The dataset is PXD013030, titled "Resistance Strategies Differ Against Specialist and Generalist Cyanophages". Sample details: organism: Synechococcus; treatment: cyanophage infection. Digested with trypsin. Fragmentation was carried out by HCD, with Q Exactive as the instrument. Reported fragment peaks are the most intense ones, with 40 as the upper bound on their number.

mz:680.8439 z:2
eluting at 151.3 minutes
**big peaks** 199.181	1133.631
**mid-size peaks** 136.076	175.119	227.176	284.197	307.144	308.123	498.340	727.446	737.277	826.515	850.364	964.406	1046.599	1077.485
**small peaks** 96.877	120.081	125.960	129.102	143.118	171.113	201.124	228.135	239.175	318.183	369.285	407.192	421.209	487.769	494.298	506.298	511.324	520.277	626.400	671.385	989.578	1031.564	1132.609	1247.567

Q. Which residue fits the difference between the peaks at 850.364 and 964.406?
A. Gap: 114.042 | Match: asparagine (N) | Residue mass: 114.043

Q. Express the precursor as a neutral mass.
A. The expression (m/z − 1.00728) × 2 evaluates to 1359.673 Da.

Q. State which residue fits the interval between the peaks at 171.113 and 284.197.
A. The separation is 113.084, consistent with leucine or isoleucine (L/I) at residue mass 113.084.

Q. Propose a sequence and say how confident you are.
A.
#1 IGLLNIGEEDC[Carbamidomethyl]K 99%

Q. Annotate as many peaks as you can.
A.
m/z 737.277: y6
m/z 964.406: y8
m/z 284.197: b3
m/z 1077.485: y9
m/z 850.364: y7
m/z 307.144: y2
m/z 171.113: b2
m/z 494.298: b5-NH3
m/z 129.102: y1-H2O
m/z 143.118: a2
m/z 511.324: b5
Likely interfering peptide: IISGYVTQPLLR (2+, m/z 680.41): y1 175.119, b2 227.176, y4 498.340, y5 626.400, y6 727.446, y7 826.515, y8 989.578, y9 1046.599, y10 1133.631